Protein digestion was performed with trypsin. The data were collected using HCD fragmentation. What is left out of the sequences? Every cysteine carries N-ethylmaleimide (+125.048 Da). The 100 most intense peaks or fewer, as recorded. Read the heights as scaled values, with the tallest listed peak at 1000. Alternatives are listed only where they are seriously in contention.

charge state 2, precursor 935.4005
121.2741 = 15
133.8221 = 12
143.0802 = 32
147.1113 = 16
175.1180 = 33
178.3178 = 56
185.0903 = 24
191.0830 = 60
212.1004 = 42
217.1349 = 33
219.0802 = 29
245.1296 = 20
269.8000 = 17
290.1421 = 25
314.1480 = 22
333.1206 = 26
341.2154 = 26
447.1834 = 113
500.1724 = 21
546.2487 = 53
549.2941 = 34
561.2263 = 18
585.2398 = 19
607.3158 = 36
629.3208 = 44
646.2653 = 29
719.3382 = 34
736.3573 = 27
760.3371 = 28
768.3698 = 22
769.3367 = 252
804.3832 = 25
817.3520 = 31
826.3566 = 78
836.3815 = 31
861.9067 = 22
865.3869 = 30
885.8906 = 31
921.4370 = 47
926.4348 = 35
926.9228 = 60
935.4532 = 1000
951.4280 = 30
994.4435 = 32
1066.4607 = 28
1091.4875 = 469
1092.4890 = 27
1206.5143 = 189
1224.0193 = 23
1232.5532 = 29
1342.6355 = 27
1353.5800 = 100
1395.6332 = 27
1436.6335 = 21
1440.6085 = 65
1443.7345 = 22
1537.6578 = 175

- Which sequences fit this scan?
  SMNPSFDPEEEGFLDR (very high)

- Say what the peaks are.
  y9	1091.4875
y13^2	769.3367
y10	1206.5143
y13	1537.6578
internal PSFD	447.1834
y11	1353.5800
y14^2	826.3566
y12	1440.6085
a2	191.0830
y9^2	546.2487
internal NP	212.1004
y5	607.3158
y6-NH3	719.3382
y1	175.1180
y8	994.4435
y14-H2O^2	817.3520
y7	865.3869
b6-H2O	646.2653
b2	219.0802
y13-H2O^2	760.3371
y6	736.3573
y9+i	1092.4890
b3	333.1206
y2	290.1421
internal PS	185.0903
b5-NH3	500.1724

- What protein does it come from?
  SGT1 family protein (Rt10032_c18g5970, A0A511KNJ5, Rhodotorula toruloides), residues 163 to 178 (not unique: other genes encoding it, 1).

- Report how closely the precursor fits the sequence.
  The theoretical value, m/z 935.4016, yields a relative error of -1.2 ppm.

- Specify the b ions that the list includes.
  b2 and b3.